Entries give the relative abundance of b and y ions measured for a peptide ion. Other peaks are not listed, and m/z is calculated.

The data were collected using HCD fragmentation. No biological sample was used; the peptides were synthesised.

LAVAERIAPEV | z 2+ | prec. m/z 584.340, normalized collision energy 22
m=118.086 i=400 y_1 | m=185.128 i=2400 b_2 | m=284.197 i=1000 b_3 | m=344.182 i=9599 y_3 | m=355.234 i=300 b_4 | m=412.753 i=400 b_8++ |
m=415.219 i=900 y_4 | m=461.279 i=300 b_9++ | m=492.280 i=1000 y_9++ | m=525.801 i=1600 b_10++ | m=528.303 i=300 y_5 | m=640.378 i=700 b_6 |
m=753.462 i=900 b_7 | m=813.446 i=800 y_7 | m=824.499 i=9999 b_8 | m=884.484 i=1999 y_8 | m=983.552 i=1700 y_9 | m=1050.594 i=500 b_10

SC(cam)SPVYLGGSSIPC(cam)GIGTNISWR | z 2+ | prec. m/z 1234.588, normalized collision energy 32
m=175.119 i=700 y_1 | m=248.070 i=400 b_2 | m=335.102 i=600 b_3 | m=361.198 i=600 y_2 | m=432.155 i=300 b_4 | m=448.230 i=1000 y_3 |
m=531.223 i=700 b_5 | m=561.314 i=500 y_4 | m=675.357 i=500 y_5 | m=694.286 i=600 b_6 | m=776.405 i=200 y_6 | m=807.371 i=500 b_7 |
m=831.407 i=100 y_16++ | m=833.426 i=1700 y_7 | m=864.392 i=200 b_8 | m=946.510 i=300 y_8 | m=1003.532 i=600 y_9 | m=1008.445 i=200 b_10 |
m=1163.563 i=300 y_10 | m=1260.615 i=9999 y_11 | m=1373.699 i=800 y_12 | m=1460.731 i=800 y_13 | m=1547.763 i=600 y_14 | m=1604.785 i=600 y_15 |
m=1661.806 i=2800 y_16 | m=1774.891 i=1200 y_17 | m=1937.954 i=500 y_18

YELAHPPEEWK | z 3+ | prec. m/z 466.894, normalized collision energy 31
m=147.113 i=897 y_1 | m=293.113 i=1666 b_2 | m=333.192 i=1922 y_2 | m=344.669 i=128 y_5++ | m=393.195 i=2051 y_6++ | m=406.197 i=256 b_3 |
m=461.725 i=2179 y_7++ | m=462.235 i=1153 y_3 | m=497.243 i=384 y_8++ | m=553.785 i=1538 y_9++ | m=591.277 i=256 y_4 | m=614.293 i=256 b_5 |
m=618.306 i=1410 y_10++ | m=688.330 i=1922 y_5 | m=785.383 i=9999 y_6 | m=922.442 i=384 y_7 | m=993.479 i=256 y_8

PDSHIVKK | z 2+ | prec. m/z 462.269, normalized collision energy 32
m=147.113 i=9999 y_1 | m=213.087 i=3601 b_2 | m=275.208 i=3999 y_2 | m=300.119 i=1500 b_3 | m=312.713 i=900 y_5++ | m=356.229 i=1800 y_6++ |
m=374.276 i=1600 y_3 | m=413.743 i=1500 y_7++ | m=437.178 i=7597 b_4 | m=487.360 i=1800 y_4 | m=550.262 i=7402 b_5 | m=624.419 i=1200 y_5 |
m=649.330 i=3899 b_6 | m=711.451 i=4299 y_6 | m=826.478 i=6801 y_7

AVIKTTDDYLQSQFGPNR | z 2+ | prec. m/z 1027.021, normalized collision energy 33
m=171.113 i=4399 b_2 | m=175.119 i=1200 y_1 | m=284.197 i=1500 b_3 | m=386.215 i=1200 y_3 | m=412.292 i=700 b_4 | m=443.236 i=3300 y_4 |
m=513.340 i=1899 b_5 | m=590.305 i=2500 y_5 | m=614.387 i=400 b_6 | m=718.363 i=1500 y_6 | m=729.414 i=900 b_7 | m=805.395 i=4499 y_7 |
m=844.441 i=600 b_8 | m=885.426 i=3000 y_15++ | m=933.454 i=4899 y_8 | m=941.968 i=1000 y_16++ | m=1046.538 i=3501 y_9 | m=1209.601 i=6401 y_10 |
m=1324.628 i=5000 y_11 | m=1439.655 i=4199 y_12 | m=1540.703 i=6899 y_13 | m=1641.750 i=9999 y_14 | m=1769.845 i=2300 y_15 | m=1882.929 i=400 y_16

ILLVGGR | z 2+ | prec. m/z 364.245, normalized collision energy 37
m=175.119 i=3401 y_1 | m=227.175 i=4599 b_2 | m=232.140 i=500 y_2 | m=289.162 i=4099 y_3 | m=388.230 i=6801 y_4 | m=501.314 i=9999 y_5 |
m=614.398 i=2700 y_6

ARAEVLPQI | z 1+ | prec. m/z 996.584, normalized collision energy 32
m=228.146 i=1950 b_2 | m=357.213 i=9999 y_3 | m=428.225 i=3901 b_4 | m=470.297 i=1219 y_4 | m=527.294 i=3659 b_5 | m=640.378 i=5610 b_6

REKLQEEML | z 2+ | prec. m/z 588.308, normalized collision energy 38
m=132.102 i=3300 y_1 | m=263.142 i=6401 y_2 | m=264.169 i=400 b_4++ | m=286.151 i=5000 b_2 | m=328.198 i=600 b_5++ | m=392.719 i=1899 b_6++ |
m=414.246 i=3999 b_3 | m=457.241 i=5497 b_7++ | m=522.761 i=1000 b_8++ | m=527.330 i=3601 b_4 | m=655.389 i=6401 b_5 | m=784.431 i=6098 b_6 |
m=913.474 i=9999 b_7 | m=1044.514 i=800 b_8

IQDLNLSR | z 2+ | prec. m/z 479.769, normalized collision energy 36
m=175.119 i=1800 y_1 | m=242.150 i=1100 b_2 | m=262.151 i=1200 y_2 | m=357.177 i=800 b_3 | m=375.235 i=1100 y_3 | m=489.278 i=2300 y_4 |
m=602.362 i=5097 y_5 | m=717.389 i=9999 y_6 | m=845.448 i=3501 y_7

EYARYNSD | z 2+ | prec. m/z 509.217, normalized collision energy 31
m=134.045 i=6093 y_1 | m=221.077 i=7031 y_2 | m=293.113 i=937 b_2 | m=335.120 i=781 y_3 | m=520.251 i=937 b_4 | m=654.284 i=2968 y_5 |
m=725.321 i=9999 y_6 | m=797.358 i=2031 b_6 | m=888.385 i=1250 y_7

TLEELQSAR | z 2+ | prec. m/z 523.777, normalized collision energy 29
m=175.119 i=300 y_1 | m=215.139 i=3200 b_2 | m=246.156 i=200 y_2 | m=287.669 i=200 y_5++ | m=333.188 i=1100 y_3 | m=344.182 i=600 b_3 |
m=461.247 i=1700 y_4 | m=473.224 i=400 b_4 | m=574.331 i=1800 y_5 | m=703.373 i=3300 y_6 | m=832.416 i=9999 y_7 | m=945.500 i=300 y_8